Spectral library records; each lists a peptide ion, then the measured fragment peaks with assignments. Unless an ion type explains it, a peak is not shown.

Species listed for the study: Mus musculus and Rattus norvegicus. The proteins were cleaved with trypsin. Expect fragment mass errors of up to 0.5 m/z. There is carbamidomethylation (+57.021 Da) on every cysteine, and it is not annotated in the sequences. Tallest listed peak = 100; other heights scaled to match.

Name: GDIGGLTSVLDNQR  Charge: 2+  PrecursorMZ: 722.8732
303.2[4] (y(2)), 382.2[7] (b(5)-H2O), 417.2[31] (y(3)), 485.3[3] (a(6))
495.2[6] (b(6)-H2O), 513.2[23] (b(6)), 515.3[3] (y(4)-NH3), 532.3[83] (y(4))
580.3[10] (y(11)²⁺), 586.4[3] (a(7)), 596.4[18] (b(7)-H2O), 614.2[29] (b(7))
636.9[17] (y(12)²⁺), 645.4[90] (y(5)), 683.4[13] (b(8)-H2O), 684.3[3] (b(8)-H2O M+1)
701.2[16] (b(8)), 714.0[100] (precursor-H2O²⁺), 744.4[30] (y(6)), 782.4[34] (b(9)-H2O)
800.4[35] (b(9)), 831.4[75] (y(7)), 895.5[32] (b(10)-H2O), 896.5[5] (b(10)-H2O M+1)
913.5[37] (b(10)), 932.5[77] (y(8)), 1010.5[5] (b(11)-H2O), 1028.5[28] (b(11))
1045.6[7] (y(9)), 1102.6[12] (y(10)), 1124.6[3] (b(12)-H2O), 1159.7[12] (y(11))
1270.7[5] (b(13))
Match confidence: 0.99